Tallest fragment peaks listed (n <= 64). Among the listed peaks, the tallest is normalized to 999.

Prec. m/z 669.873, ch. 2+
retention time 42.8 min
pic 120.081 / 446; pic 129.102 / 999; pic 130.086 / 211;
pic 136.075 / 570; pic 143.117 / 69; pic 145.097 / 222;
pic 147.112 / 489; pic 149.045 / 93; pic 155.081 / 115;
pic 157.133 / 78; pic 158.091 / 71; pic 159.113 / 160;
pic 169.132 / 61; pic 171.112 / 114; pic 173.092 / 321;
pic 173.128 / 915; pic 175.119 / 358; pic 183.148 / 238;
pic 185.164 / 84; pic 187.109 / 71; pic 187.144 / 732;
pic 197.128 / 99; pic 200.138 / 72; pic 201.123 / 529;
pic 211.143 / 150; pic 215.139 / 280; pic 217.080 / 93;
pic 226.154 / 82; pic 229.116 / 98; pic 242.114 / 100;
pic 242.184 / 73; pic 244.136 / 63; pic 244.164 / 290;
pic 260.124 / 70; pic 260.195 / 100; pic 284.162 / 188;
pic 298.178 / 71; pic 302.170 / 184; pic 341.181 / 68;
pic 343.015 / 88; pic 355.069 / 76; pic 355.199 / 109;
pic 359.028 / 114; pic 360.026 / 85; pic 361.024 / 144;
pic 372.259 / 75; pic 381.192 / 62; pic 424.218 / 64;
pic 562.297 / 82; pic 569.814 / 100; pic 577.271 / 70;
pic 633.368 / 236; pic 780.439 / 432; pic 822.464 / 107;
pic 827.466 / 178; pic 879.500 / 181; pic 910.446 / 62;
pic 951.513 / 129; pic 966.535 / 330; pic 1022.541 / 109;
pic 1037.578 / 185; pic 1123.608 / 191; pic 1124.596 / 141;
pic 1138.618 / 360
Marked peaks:
147.112	y1 +K
244.164	y2 +P
372.259	y3 +K
633.368	y6 +GGF
780.439	y7 +F
879.500	y8 +V
966.535	y9 +S
1037.578	y10 +A
1138.618	y11 +T
569.814	y11^2+
201.123	b2 +SI
302.170	b3 +T
129.102	y1-H2O
130.086	y1-NH3
226.154	y2-H2O
284.162	b3-H2O
355.199	b4-H2O
173.128	a2
145.097	internal-TA-CO
155.081	internal-TA-H2O
159.113	internal-SV-CO
173.092	internal-TA
187.109	internal-SV
187.144	internal-IT-CO
197.128	internal-IT-H2O
215.139	internal-IT
242.114	internal-TAS-H2O
260.124	internal-TAS
120.081	F immonium
Proposed peptide: SITASVFGGFKPK
Confidence in the match: 0.99
Modifications: none
Chemical formula: C63H99N15O17
Theoretical neutral mass: 1337.7343 Da
Explained intensity: 67%
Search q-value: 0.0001
Residues whose order the peaks leave open: S1-I2, G8-F10

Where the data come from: Organism(s): Arabidopsis thaliana. The enzyme used for digestion was trypsin. For these measurements the instrument was Orbitrap Exploris 480 and fragmentation was done by HCD.